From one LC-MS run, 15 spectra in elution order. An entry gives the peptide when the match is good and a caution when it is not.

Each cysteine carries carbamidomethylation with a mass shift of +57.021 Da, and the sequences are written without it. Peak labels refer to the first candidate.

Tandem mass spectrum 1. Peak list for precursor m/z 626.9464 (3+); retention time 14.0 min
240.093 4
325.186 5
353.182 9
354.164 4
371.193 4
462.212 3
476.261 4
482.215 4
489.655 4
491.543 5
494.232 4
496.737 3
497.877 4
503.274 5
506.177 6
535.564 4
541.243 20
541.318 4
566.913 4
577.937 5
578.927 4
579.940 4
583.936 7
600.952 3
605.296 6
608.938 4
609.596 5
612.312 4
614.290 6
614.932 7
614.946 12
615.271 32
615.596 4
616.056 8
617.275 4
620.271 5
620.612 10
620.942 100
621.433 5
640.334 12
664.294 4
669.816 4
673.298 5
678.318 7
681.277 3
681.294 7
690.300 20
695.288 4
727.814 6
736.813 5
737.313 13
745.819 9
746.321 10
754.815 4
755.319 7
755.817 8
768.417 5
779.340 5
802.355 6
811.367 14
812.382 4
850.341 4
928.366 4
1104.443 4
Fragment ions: b2-18 = 240.093, b3-18 = 353.182, b3-17 = 354.164, b3 = 371.193, b4-18 = 482.215, HNLE internal = 494.232, y8(2+) = 496.737, y4 = 503.274, y13(3+) = 541.243, y10-17(2+) = 617.275, p-18(3+) = 620.942, y5 = 640.334, y11-18(2+) = 681.294, y11(2+) = 690.300, y12-18(2+) = 745.819, y12-17(2+) = 746.321, y12(2+) = 754.815, y12(2+)+i = 755.319, y12(2+)+2i = 755.817, y6 = 768.417, b13(2+) = 802.355, y13(2+) = 811.367
First choice: EQLEEEEEAKHNLEK with an aluminium ion in place of three protons (+23.958 Da); the site is not settled
How sure: very likely
Organism: Homo sapiens

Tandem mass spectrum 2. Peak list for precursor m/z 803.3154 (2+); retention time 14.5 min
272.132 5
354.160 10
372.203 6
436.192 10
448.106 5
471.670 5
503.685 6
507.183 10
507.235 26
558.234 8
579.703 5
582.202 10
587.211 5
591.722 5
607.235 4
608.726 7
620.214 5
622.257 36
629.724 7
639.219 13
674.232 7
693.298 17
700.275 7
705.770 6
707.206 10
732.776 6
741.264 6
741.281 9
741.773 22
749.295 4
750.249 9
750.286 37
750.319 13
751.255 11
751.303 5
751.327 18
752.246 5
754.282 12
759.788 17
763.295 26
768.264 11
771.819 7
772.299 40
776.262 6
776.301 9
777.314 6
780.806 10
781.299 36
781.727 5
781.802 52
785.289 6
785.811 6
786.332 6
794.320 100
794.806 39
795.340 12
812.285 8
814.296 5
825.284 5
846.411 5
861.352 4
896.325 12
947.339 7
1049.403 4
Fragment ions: y2-17 = 272.132, b3-18 = 354.160, y3 = 436.192, y4 = 507.235, b5 = 558.234, y11-18(2+) = 608.726, y5 = 622.257, y6 = 693.298, y7-17 = 777.314, p-18(2+) = 794.320, p-17(2+) = 794.806, b7 = 812.285, y8 = 947.339
First choice: ELEDATETADAM(ox)NR with an aluminium ion in place of three protons (+23.958 Da); the site is not settled
How sure: very likely
Organism: Homo sapiens

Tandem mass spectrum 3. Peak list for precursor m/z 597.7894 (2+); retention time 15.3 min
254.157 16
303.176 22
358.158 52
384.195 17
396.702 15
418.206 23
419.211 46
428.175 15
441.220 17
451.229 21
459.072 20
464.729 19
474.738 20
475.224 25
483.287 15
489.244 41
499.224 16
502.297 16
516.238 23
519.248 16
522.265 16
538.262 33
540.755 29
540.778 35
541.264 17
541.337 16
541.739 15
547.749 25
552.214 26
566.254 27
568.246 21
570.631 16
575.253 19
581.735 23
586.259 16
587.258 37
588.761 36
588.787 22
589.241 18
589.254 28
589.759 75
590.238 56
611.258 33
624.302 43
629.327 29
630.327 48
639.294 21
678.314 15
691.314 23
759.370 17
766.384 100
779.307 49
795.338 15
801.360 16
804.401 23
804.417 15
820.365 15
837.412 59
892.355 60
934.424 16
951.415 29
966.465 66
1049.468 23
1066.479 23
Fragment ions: b3 = 358.158, y8(2+) = 419.211, LEAH internal = 451.229, y9-18(2+) = 474.738, y9-17(2+) = 475.224, y5-17 = 499.224, y5 = 516.238, a5 = 538.262, b5 = 566.254, p-18(2+) = 588.787, y6 = 629.327, y7 = 766.384, y8 = 837.412, b9 = 934.424, y9 = 966.465
First choice: DLEAHID(-h2o)SANK
How sure: toss-up
Competing matches: DLEAHIDS(-h2o)ANK - long shot
Organism: Homo sapiens

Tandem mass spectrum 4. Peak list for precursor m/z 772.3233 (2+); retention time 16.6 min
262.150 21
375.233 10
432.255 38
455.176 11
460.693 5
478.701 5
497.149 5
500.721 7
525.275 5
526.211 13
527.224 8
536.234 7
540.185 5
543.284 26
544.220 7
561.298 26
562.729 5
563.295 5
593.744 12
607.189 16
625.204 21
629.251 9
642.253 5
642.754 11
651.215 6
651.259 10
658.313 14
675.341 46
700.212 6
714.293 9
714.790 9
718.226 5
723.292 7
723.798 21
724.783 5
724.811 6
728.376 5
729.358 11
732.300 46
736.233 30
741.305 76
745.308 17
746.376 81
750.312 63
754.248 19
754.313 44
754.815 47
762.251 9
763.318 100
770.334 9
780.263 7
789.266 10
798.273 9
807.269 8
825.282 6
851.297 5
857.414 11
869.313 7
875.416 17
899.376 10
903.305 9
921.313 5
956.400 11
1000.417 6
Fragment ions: y2 = 262.150, y3 = 375.233, y4 = 432.255, b4-18 = 455.176, y9(2+) = 500.721, b5-18 = 526.211, y10-18(2+) = 527.224, y10(2+) = 536.234, y5-18 = 543.284, b5 = 544.220, y5 = 561.298, y11(2+) = 593.744, y12-18(2+) = 642.253, y12-17(2+) = 642.754, y12(2+) = 651.259, y6-17 = 658.313, y6 = 675.341, y7-17 = 729.358, y7 = 746.376, p-18(2+) = 763.318, b7-18 = 780.263, b7 = 798.273, b8-18 = 851.297, b8 = 869.313, y8 = 899.376, y9 = 1000.417
First choice: ELDDATEANEGLSR with an aluminium ion in place of three protons (+23.958 Da); the site is not settled
How sure: very likely
Organism: Homo sapiens

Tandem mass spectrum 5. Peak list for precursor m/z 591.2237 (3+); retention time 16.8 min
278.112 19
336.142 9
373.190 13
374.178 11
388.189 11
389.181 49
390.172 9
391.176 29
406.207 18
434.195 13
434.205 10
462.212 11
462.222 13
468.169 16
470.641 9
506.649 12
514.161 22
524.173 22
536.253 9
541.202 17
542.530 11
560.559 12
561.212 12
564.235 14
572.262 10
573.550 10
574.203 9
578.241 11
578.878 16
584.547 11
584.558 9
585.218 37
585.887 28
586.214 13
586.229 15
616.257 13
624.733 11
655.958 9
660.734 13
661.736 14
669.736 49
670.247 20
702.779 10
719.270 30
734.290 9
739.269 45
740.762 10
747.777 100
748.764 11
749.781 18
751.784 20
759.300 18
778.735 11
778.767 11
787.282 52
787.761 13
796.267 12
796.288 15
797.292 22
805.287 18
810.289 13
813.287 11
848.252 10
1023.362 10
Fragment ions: -
First choice: unassigned

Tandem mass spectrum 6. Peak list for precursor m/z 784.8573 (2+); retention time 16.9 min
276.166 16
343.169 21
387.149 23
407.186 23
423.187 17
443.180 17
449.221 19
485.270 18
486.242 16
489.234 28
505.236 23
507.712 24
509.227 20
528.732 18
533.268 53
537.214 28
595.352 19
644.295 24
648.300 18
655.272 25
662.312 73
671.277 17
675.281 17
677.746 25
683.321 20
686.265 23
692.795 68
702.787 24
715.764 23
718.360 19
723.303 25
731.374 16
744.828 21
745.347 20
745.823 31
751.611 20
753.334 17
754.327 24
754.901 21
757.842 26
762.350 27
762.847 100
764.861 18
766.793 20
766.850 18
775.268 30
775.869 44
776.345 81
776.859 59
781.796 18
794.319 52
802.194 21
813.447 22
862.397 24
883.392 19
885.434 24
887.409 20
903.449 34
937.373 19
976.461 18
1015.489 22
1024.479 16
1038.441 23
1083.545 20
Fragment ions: y2 = 276.166, EQE internal = 387.149, y8(2+) = 528.732, y4 = 533.268, y5-18 = 644.295, y5 = 662.312, y11(2+) = 692.795, p-18(2+) = 775.869, p-17(2+) = 776.345, b7 = 794.319, y7-18 = 885.434, y7 = 903.449, y8-18 = 1038.441
First choice: LAQAEEQLEQETR + an aluminium ion in place of three protons (+23.958 Da) (site open)
How sure: very likely
Organism: Homo sapiens

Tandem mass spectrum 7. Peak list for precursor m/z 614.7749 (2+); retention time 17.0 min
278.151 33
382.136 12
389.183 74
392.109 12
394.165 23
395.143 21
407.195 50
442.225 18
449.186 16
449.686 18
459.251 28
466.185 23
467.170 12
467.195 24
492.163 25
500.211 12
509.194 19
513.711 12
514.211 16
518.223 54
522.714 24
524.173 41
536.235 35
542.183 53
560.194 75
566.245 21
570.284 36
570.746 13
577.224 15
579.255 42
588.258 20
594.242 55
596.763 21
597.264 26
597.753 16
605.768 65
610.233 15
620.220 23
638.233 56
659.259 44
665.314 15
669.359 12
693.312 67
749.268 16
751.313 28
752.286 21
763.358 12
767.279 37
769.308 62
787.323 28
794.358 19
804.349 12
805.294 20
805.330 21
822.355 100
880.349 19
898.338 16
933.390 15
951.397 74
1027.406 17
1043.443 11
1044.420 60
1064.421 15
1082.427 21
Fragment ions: y2 = 278.151, y3-18 = 389.183, y6(2+) = 394.165, y3 = 407.195, b4 = 442.225, y7-18(2+) = 449.186, y7-17(2+) = 449.686, QQVE(al) internal = 509.194, y8-18(2+) = 513.711, y8(2+) = 522.714, y4-18 = 542.183, y4 = 560.194, b5 = 570.284, y9-17(2+) = 570.746, y9(2+) = 579.255, p-18(2+) = 605.768, y5 = 659.259, b6 = 669.359, y6-18 = 769.308, y6 = 787.323, a7 = 794.358, b7-18 = 804.349, b7-17 = 805.330, b7 = 822.355, b8-18 = 933.390, b8 = 951.397, y8-17 = 1027.406, y8 = 1044.420, b9-18 = 1064.421, b9 = 1082.427
First choice: ALEQQVEEMK and an aluminium ion in place of three protons (+23.958 Da), position not fixed by the fragments
How sure: very likely
Organism: Homo sapiens

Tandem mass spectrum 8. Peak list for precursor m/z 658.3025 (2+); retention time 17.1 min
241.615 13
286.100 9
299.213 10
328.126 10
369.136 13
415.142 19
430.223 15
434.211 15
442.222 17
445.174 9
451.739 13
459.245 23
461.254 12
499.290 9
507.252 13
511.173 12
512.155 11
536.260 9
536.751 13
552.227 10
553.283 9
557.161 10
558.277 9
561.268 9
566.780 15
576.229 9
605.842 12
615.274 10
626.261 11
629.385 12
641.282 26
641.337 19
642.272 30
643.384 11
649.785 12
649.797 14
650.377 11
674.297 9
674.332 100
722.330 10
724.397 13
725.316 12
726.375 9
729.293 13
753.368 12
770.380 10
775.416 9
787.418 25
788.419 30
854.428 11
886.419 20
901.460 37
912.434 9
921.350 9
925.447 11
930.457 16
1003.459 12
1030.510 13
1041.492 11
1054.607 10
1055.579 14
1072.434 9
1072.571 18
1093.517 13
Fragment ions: b3 = 286.100, b4 = 415.142, y3-17 = 442.222, y3 = 459.245, b5-18 = 511.173, b5-17 = 512.155, b6 = 642.272, p-17(2+) = 649.797, y5 = 674.332, b7 = 729.293, y6-17 = 770.380, y6 = 787.418, y7 = 901.460, y8 = 1030.510
First choice: SN(-nh3)TENLSQHFR
How sure: likely

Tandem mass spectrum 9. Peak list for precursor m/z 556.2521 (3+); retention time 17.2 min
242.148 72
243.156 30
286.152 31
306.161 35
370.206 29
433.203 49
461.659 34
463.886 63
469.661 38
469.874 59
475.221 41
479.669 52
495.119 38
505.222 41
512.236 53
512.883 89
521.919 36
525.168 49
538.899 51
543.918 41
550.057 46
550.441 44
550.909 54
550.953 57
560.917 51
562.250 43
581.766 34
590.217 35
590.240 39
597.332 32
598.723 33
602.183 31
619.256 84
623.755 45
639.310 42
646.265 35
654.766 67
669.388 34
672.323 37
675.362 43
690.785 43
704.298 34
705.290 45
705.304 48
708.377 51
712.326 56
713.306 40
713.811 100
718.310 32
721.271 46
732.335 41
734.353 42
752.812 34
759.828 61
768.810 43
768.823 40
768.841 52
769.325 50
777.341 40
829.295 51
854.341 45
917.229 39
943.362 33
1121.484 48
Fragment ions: -
First choice: unknown

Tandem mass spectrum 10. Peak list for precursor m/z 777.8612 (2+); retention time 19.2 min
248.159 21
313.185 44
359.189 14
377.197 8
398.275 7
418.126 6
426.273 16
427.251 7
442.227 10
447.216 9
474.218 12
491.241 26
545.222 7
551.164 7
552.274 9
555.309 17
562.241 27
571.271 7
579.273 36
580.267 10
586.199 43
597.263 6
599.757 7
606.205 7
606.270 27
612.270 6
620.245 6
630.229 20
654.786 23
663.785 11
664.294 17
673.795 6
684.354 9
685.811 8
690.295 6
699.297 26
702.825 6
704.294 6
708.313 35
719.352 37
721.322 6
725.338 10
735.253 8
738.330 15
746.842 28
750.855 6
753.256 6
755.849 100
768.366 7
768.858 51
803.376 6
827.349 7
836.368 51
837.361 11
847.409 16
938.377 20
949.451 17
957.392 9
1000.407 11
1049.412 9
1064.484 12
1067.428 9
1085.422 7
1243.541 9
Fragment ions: y2 = 248.159, b3 = 313.185, y3-18 = 359.189, y3 = 377.197, a4 = 398.275, b4 = 426.273, AQLE internal = 442.227, y4-17 = 474.218, y4 = 491.241, b5 = 555.309, y5 = 606.270, y11(2+) = 685.811, b6-18 = 690.295, b6 = 708.313, y6 = 719.352, y12(2+) = 721.322, p-18(2+) = 768.858, b7 = 836.368, y7 = 847.409, b8 = 949.451, y8 = 1000.407, b9 = 1064.484
First choice: IAQLEEQLDNETK with an aluminium ion in place of three protons (+23.958 Da); the site is not settled
How sure: very likely
Organism: Homo sapiens

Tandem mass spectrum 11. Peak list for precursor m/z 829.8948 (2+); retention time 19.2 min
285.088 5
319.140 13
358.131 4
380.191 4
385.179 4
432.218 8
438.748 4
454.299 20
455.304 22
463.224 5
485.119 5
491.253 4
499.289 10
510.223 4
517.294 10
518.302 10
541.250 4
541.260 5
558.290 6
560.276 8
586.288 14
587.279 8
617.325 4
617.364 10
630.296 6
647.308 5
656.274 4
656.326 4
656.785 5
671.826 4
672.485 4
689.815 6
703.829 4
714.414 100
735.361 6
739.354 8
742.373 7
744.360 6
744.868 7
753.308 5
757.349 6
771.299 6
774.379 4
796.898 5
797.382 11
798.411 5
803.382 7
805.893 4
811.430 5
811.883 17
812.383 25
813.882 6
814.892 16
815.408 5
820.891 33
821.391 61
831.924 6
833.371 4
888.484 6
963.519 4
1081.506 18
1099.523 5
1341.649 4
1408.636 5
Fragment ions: b3 = 319.140, b4 = 432.218, y5-18 = 499.289, y5 = 517.294, y10-18(2+) = 541.260, b5 = 560.276, b6 = 647.308, y6 = 656.274, y13-18(2+) = 735.361, b7-18 = 742.373, y13(2+) = 744.360, y13(2+)+i = 744.868, y7 = 771.299, p-18(2+) = 820.891, p-17(2+) = 821.391, b8 = 888.484, y10-18 = 1081.506, y10 = 1099.523, b13-17 = 1408.636
First choice: NGFIQSLKDDPSVSK, carrying an aluminium ion in place of three protons (+23.958 Da) at an undetermined site
How sure: very likely
Organism: Staphylococcus aureus

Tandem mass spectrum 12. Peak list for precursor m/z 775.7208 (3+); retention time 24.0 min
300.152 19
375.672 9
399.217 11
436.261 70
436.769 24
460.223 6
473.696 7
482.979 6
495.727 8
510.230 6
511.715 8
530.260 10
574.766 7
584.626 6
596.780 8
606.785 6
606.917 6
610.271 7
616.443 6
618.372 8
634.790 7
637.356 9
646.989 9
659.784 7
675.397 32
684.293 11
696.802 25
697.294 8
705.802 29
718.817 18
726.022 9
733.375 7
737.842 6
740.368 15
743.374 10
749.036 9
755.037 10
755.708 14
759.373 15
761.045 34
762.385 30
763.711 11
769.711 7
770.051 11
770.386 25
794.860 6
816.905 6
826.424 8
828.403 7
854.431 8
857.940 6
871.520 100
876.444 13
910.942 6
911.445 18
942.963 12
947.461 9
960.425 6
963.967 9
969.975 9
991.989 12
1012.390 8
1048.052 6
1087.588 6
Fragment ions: -
First choice: no confident match

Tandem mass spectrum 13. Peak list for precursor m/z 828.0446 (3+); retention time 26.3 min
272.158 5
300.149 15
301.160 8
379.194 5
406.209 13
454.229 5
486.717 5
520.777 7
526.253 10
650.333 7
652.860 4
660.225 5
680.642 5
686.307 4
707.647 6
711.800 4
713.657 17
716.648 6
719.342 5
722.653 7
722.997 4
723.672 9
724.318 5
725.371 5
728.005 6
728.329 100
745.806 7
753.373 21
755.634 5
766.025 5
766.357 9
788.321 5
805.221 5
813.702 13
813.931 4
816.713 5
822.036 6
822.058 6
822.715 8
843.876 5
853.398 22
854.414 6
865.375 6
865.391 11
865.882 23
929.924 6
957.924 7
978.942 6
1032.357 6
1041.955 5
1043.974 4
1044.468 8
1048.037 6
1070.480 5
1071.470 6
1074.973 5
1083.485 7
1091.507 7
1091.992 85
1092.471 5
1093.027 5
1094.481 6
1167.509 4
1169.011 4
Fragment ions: a3 = 272.158, b4-18 = 379.194, y3 = 406.209, IPEN internal = 454.229, b5 = 526.253, y12(2+) = 711.800, y19(3+) = 728.329, b7 = 753.373, y20(3+) = 766.025, y20(3+)+i = 766.357, y6 = 788.321, p-18(3+) = 822.058, y15(2+) = 865.391, y17(2+) = 978.942, y19-17(2+) = 1083.485, y19(2+) = 1091.992
First choice: DAIPENLPPLTADFAEDKDVCK plus an aluminium ion in place of three protons (+23.958 Da), site not determined
How sure: toss-up

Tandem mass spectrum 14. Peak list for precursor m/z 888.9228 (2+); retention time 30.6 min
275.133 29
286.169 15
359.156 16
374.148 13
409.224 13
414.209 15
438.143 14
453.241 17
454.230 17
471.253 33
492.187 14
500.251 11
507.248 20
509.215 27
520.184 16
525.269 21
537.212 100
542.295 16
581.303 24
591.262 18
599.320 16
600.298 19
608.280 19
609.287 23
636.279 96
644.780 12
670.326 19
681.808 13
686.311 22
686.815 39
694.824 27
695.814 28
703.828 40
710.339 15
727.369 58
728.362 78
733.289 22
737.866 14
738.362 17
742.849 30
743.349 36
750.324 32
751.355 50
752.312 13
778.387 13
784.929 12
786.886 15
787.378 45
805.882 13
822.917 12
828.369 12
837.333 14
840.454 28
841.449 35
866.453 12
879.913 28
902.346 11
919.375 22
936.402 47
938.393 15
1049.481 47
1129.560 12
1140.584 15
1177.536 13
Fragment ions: y3 = 275.133, b3 = 374.148, CNY internal = 438.143, IQQ(-nh3)T internal = 454.230, y5-18 = 471.253, a4 = 509.215, b4-17 = 520.184, b4 = 537.212, y6 = 600.298, b5 = 636.279, y7-18 = 710.339, y7 = 728.362, b6-17 = 733.289, b6 = 750.324, y8 = 841.449, p-18(2+) = 879.913, b7-17 = 919.375, b7 = 936.402, b8 = 1049.481, b9 = 1177.536
First choice: VCNYVNWIQQ(-nh3)TIAAN
How sure: toss-up
Competing matches: VCNYVNWIQ(-nh3)QTIAAN - long shot; VCNYVNWIQQTIAAN(-nh3) - long shot

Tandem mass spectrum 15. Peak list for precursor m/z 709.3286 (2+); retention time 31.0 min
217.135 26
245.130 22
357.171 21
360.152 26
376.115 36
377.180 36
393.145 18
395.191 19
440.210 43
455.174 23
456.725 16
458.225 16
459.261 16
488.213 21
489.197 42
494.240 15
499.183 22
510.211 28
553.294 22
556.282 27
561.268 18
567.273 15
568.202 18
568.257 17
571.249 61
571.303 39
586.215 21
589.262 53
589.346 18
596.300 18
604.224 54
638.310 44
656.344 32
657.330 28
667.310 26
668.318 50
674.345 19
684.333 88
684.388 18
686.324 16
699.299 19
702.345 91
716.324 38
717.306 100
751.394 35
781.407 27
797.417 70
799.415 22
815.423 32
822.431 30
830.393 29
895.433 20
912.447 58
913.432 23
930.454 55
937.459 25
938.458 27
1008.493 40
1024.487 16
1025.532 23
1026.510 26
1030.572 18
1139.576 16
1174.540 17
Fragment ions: a2 = 217.135, b2 = 245.130, b3 = 360.152, y3-17 = 376.115, y3 = 393.145, LDQT internal = 458.225, b4 = 488.213, y4-17 = 489.197, a5 = 561.268, b5-18 = 571.249, y5-17 = 586.215, b5 = 589.262, a6 = 674.345, b6-18 = 684.333, y6-17 = 699.299, b6 = 702.345, y6 = 716.324, b7-18 = 797.417, b7 = 815.423, b8-17 = 895.433, b8 = 912.447, y8-17 = 913.432, y8 = 930.454, b9-17 = 1008.493, b9 = 1025.532, b10 = 1139.576
First choice: MLDQTLLD(-h2o)LNEM
How sure: very likely
Molecular formula: C60H100N14O21S2
Explained intensity: 47%
Organism: Homo sapiens

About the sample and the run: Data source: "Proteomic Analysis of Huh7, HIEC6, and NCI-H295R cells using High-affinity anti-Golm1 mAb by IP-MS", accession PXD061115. Sample organism: Homo sapiens. Recorded for this sample: strain: NCI-H295R; treatment: control IgG pull-down; extract: immunoprecipitation. The digesting enzyme was trypsin. The spectra were recorded on Bruker Daltonics timsTOF series.